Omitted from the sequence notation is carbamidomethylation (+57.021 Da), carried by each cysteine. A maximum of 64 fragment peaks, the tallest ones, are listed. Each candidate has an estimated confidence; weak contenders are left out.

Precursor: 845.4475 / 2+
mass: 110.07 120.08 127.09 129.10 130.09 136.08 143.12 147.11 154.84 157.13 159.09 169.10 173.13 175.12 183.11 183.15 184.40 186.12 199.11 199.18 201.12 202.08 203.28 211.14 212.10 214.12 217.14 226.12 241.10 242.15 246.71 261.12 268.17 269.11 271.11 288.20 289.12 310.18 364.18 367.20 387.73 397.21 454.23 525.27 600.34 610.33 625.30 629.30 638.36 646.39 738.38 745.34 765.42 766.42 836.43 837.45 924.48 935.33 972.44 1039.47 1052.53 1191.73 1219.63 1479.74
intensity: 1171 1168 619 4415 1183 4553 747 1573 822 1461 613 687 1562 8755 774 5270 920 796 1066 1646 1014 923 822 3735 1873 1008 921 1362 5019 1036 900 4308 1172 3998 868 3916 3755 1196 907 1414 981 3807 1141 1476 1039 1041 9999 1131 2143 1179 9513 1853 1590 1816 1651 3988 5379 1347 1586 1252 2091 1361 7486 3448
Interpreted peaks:
ion	m/z
y1	147.11
y2	310.18
y3	367.20
y4	454.23
y6	625.30
y7	738.38
y8	837.45
y9	924.48
y10	1052.53
y14	1479.74
b2	211.14
b3	268.17
b4	397.21
b5	525.27
b6	638.36
b7	766.42
y1-H2O	129.10
y1-NH3	130.09
b12-NH3	1219.63
a2	183.15
p-H2O^2	836.43
NS internal	202.08
QL internal	242.15
immonium Y	136.08
Matches:
- PIGEQLQSVLGNSGYK: 99%
Precursor mass error: +4.2 ppm; Bonds covered: 13 of 15; Neutral mass: 1688.880 Da

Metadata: The sample comes from Homo sapiens. Peptides were fragmented with HCD.